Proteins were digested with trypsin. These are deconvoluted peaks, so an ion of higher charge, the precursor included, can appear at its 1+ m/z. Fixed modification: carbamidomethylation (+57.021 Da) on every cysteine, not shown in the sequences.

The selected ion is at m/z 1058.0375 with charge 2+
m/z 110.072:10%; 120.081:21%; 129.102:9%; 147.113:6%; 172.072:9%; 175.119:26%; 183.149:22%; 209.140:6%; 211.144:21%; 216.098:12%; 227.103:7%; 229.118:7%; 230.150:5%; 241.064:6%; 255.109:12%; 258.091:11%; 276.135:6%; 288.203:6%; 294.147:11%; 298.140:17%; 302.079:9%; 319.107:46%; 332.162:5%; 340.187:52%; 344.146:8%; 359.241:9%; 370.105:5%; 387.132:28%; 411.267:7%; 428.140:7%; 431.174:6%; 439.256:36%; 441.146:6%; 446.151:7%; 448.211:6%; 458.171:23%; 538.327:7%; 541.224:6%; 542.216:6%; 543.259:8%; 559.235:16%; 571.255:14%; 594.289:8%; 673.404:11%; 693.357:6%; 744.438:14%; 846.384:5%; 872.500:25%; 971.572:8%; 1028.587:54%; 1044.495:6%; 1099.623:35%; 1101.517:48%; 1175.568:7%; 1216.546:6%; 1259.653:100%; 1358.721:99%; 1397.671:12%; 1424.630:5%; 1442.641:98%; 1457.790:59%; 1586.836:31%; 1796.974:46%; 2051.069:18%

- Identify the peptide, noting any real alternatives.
  1. NGM[+15.9949]PLEVVCAGVQASNLALR - 99%

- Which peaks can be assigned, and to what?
  b2 172.072
y1 175.119
int PL-CO 183.149
int PL 211.144
int EV 229.118
b3-CH4SO 255.109
y2 288.203
b3-NH3 302.079
b3 319.107
int PLE 340.187
y3 359.241
int PLEV 439.256
int PLEVV 538.327
b6-CH4SO 594.289
y6 673.404
b7-CH4SO 693.357
y7 744.438
y8 872.500
y9 971.572
y10 1028.587
y11 1099.623
y12 1259.653
y13 1358.721
y14 1457.790
y15 1586.836
y17 1796.974

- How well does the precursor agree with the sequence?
  Theoretical m/z 1058.0379; mass error -0.4 ppm.

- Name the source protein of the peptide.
  UBX domain-containing protein 4 (SFRICE_017521, A0A2H1VI68, Spodoptera frugiperda), residues 88 to 107 (not unique: other genes encoding it, 1).

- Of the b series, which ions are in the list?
  b2 and b3.